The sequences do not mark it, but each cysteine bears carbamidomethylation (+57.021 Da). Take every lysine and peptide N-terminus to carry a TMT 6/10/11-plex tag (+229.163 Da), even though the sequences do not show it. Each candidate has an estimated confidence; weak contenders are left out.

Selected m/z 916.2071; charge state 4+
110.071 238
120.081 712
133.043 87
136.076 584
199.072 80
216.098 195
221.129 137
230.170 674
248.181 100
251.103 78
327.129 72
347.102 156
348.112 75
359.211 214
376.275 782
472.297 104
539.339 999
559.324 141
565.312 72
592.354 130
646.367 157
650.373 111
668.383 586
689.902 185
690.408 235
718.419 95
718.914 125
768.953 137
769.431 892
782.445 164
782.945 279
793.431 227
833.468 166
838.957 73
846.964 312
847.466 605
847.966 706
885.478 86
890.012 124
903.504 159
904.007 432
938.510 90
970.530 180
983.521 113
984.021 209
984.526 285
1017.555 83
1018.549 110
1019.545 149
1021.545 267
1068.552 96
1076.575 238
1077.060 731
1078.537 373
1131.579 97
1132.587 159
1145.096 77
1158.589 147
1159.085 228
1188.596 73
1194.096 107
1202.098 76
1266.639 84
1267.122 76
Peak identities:
| m/z | ion |
|---|---|
| 376.275 | y1 |
| 539.339 | y2 |
| 668.383 | y3 |
| 769.431 | y4 |
| 1017.555 | y6 |
| 1131.579 | y7 |
| 359.211 | b1 |
| 472.297 | b2 |
| 559.324 | b3 |
| 646.367 | b4 |
| 793.431 | b5 |
| 1021.545 | b7 |
| 689.902 | b8++ |
| 718.419 | b9++ |
| 782.445 | b10++ |
| 846.964 | b11++ |
| 903.504 | b12++ |
| 983.521 | b13++ |
| 650.373 | y3-H2O |
| 216.098 | int(NT) |
| 251.103 | int(YS) |
| 347.102 | int(CAD) |
| 120.081 | imm F |
| 133.043 | imm C(cam) |
| 136.076 | imm Y |
| 230.170 | intact tag |
| 690.408 | b8++ iso1 |
| 718.914 | b9++ iso1 |
| 782.945 | b10++ iso1 |
| 847.466 | b11++ iso1 |
| 847.966 | b11++ iso2 |
| 984.021 | b13++ iso1 |
| 984.526 | b13++ iso2 |
Putative IDs:
  ELSSFIDKGQELCADYSENTFTEYK, probability 0.99
Mods: only the fixed ones
Formula: C154[13C]12H252N33[15N]3O54S
Calculated mass: 3660.8114 Da
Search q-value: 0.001
Source protein: Vitamin D-binding protein (GC, P02774)
Measured neutral mass: 3660.799 Da
Order not fixed by the main ion series: I6-D7, A14-E18, T20-F21

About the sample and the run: Species: Homo sapiens. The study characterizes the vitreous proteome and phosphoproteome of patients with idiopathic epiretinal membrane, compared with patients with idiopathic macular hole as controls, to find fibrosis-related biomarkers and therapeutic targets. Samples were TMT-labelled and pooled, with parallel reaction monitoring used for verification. The sample: material: vitreous humor. Proteolysis: trypsin. The fragmentation method was HCD, and the measurements were made on Orbitrap Exploris 480.